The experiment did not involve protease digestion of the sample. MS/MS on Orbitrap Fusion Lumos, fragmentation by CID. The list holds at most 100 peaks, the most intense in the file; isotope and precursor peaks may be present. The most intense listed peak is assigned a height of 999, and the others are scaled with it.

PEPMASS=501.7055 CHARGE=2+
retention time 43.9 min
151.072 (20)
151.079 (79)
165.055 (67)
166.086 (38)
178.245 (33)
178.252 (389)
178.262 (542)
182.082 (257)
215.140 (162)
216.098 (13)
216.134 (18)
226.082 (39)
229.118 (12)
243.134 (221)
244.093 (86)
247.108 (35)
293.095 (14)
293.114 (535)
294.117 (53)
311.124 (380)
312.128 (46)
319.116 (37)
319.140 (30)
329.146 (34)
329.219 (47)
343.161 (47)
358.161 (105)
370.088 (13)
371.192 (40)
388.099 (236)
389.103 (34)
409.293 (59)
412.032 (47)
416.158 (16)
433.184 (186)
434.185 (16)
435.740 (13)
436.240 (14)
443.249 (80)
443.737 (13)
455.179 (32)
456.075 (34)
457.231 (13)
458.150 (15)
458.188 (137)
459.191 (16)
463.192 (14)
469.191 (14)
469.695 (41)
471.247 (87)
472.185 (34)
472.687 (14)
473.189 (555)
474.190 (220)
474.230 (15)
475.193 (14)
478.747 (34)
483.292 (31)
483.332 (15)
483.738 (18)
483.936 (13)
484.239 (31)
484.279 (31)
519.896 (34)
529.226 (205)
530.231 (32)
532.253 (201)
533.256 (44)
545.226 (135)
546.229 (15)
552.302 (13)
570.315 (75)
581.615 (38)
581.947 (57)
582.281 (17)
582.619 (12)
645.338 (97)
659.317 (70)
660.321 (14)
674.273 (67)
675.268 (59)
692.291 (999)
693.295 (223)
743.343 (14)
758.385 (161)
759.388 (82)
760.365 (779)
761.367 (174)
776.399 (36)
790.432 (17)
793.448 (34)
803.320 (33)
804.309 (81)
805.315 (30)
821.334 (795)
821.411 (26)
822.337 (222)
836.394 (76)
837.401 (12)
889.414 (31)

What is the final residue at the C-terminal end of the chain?
Y = tyrosine.

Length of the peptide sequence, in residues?
Residue count: 8.

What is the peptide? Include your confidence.
NDVEAYEY (high)

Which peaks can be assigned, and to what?
182.082 y1 +Y, 311.124 y2 +E, 545.226 y4 +AY, 674.273 y5 +E, 329.146 b3 +NDV, 458.188 b4 +E, 529.226 b5 +A, 692.291 b6 +Y, 821.334 b7 +E, 293.114 y2-H2O, 675.268 b6-NH3, 803.320 b7-H2O, 804.309 b7-NH3, 294.117 y2-H2O 13C, 312.128 y2 13C, 459.191 b4 13C, 530.231 b5 13C, 546.229 y4 13C, 693.295 b6 13C, 805.315 b7-NH3 13C, 822.337 b7 13C
Likely interfering peptide: LEDLVNHY [z=2] - 243.134 b2, 319.140 y2, 358.161 b3, 433.184 y3, 471.247 b4, 532.253 y4, 570.315 b5, 645.338 y5, 760.365 y6, 821.411 b7